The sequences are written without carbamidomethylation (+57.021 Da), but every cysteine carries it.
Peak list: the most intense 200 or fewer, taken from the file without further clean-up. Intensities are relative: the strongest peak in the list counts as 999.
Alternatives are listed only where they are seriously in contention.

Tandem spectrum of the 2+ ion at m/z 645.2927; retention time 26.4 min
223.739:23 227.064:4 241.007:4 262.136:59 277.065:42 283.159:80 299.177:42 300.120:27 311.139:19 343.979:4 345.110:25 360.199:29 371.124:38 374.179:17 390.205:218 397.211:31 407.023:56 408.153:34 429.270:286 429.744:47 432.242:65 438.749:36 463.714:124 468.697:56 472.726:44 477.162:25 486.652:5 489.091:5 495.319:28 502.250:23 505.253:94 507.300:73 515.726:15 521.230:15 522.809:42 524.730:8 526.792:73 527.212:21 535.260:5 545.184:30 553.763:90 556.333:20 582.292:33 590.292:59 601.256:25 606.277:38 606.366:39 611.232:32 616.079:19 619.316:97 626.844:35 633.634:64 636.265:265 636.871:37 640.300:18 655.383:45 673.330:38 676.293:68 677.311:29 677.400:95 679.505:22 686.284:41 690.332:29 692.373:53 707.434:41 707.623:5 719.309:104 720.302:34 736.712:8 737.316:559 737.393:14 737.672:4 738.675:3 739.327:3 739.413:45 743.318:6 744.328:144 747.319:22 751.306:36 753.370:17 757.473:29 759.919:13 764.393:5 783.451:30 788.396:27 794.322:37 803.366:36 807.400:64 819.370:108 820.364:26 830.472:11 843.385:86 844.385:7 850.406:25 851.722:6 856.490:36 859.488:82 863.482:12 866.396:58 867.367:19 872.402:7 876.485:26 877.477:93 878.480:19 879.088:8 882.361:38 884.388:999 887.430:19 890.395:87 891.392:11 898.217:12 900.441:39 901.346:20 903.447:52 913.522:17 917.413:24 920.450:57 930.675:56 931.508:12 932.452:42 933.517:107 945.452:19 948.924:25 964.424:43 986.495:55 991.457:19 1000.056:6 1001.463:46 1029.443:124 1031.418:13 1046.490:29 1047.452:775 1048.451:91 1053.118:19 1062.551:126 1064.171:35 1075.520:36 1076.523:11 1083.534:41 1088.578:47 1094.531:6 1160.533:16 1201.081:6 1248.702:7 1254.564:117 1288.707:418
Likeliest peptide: ELYFTDMQDK (0.99)
Formula: C57H84N12O20S
Monoisotopic mass: 1288.5646 Da
Precursor error: +4.9 ppm
Share of listed intensity explained: 38%
Cleavages seen: 7 of 9
Neutral mass: 1288.571 Da
Interpreted peaks:
262.136 → y2+
390.205 → y3+
636.265 → y5+
737.316 → y6+
884.388 → y7+
1047.452 → y8+
1160.533 → y9+
719.309 → y6-H2O+
720.302 → y6-NH3+
867.367 → y7-NH3+
1029.443 → y8-H2O+
535.260 → b4-H2O+
882.361 → b7-H2O+
1048.451 → y8+ iso1

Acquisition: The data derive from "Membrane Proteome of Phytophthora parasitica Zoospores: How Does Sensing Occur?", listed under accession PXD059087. Sample: Phytophthora nicotianae. Experimental condition: material: zoospore flagella membrane fraction; time: zoospore stage; medium: V8 liquid medium, then 2% water agar for 7 days, zoospores released in water; extract: membrane-enriched (Mem-PER), SDS-PAGE gel band in-gel tryptic digest. The digestion used trypsin. Instrument: timsTOF Pro.